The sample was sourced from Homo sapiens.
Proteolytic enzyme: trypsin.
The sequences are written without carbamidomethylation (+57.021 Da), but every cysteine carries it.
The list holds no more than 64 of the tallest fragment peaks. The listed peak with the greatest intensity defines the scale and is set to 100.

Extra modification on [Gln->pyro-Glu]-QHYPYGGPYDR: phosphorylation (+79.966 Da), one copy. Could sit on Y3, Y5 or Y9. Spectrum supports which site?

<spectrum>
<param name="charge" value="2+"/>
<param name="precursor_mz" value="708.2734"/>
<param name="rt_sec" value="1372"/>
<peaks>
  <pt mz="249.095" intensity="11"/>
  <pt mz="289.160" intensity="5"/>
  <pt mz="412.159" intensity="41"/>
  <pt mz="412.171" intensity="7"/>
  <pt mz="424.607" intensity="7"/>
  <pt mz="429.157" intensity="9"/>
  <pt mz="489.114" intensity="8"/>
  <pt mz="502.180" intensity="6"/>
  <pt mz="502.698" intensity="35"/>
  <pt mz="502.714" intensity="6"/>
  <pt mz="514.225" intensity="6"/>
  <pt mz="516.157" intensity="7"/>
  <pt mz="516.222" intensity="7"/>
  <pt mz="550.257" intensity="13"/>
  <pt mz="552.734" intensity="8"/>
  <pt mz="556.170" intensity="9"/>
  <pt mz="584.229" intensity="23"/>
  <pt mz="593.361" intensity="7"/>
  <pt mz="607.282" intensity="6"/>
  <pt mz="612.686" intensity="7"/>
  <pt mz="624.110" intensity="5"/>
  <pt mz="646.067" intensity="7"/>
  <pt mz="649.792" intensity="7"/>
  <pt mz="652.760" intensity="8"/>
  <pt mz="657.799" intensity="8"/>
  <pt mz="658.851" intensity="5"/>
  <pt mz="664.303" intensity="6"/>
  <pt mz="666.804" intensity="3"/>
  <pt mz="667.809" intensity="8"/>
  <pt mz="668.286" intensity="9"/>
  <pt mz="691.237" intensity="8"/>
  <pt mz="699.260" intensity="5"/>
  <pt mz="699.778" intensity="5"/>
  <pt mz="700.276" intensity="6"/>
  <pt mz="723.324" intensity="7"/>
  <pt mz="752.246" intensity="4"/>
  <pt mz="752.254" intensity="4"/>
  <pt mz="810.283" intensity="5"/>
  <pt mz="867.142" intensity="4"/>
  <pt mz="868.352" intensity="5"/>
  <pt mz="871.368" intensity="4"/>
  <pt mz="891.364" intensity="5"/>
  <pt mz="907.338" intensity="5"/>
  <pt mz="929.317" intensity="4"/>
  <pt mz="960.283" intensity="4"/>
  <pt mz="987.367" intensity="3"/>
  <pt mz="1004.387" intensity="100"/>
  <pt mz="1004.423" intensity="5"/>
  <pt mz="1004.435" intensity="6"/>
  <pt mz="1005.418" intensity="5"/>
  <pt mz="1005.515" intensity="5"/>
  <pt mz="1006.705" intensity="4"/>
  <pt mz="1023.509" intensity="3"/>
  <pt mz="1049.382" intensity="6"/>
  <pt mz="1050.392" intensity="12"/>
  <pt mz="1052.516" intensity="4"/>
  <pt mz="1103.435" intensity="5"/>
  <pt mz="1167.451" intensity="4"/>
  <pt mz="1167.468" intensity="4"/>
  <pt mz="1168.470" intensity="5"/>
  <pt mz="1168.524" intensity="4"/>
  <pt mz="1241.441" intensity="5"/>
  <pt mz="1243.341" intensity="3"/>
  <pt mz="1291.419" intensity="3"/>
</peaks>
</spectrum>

Supporting ion data: b3+ at 412.159, y8++ at 502.698 and y8+ at 1004.387. Fit: Y5, not Y3. With the modification on Y5 there is a fit to y4+ at 550.257, y5+ at 607.282 and y6+ at 664.303; with it on Y9 there is not. The site is Y5: [Gln->pyro-Glu]-QHYPY[Phospho]GGPYDR.

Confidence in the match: 0.99
Assignments: 1004.39 y8+ | 412.16 b3+ | 502.70 y8++ | 584.23 y9++ | 550.26 y4+ | 249.10 b2+ | 652.76 y10++ | 607.28 y5+ | 664.30 y6+ | 699.26 precursor-H2O++ | 907.34 y7+ | 1241.44 b10+ | 1167.45 y9+ | 752.25 b5+ | 987.37 y8-NH3+